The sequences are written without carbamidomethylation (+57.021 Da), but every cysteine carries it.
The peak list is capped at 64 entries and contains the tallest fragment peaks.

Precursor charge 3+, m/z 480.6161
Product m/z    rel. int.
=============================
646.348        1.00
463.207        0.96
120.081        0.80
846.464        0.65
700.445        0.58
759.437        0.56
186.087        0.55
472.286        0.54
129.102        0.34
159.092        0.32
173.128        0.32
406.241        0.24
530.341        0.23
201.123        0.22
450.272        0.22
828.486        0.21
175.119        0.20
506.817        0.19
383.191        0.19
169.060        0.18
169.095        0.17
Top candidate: ANELLAQGLAGVKR
Conf.: fairly high
PTMs: none; Molecular formula: C62H110N20O19; Calculated monoisotopic mass: 1438.8256 Da; Precursor error: +0.6 ppm; Intensity explained: 28%; Backbone bonds with an ion: 6 of 13; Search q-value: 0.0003; Source protein: Phosphoglucomutase (CCNA_00083, A0A0H3C2P3); Observed mass: 1438.826 Da; Order taken from the database: A1-N2, E3-L4, A6-Q7, G8-L9, A10-K13
Explained peaks: 700.45 y7, 186.09 b2, 406.24 y8-NH3²⁺, 530.34 y5, 450.27 y9²⁺, 175.12 y1, 506.82 y10²⁺, 169.06 b2-NH3
Likely interfering peptide: ISLSSPLSR (2+, m/z 480.28): 201.12 b2, 472.29 y4, 646.35 y6, 759.44 y7, 846.46 y8

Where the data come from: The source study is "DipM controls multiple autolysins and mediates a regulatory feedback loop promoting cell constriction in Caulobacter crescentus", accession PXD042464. The sample originates from Caulobacter vibrioides. The sample: strain: NA1000 derivative; material: cells; extract: anti-FLAG co-immunoprecipitation after formaldehyde crosslinking. Peptides were generated by digestion with trypsin. Instrument = Q Exactive Plus; fragmentation = HCD.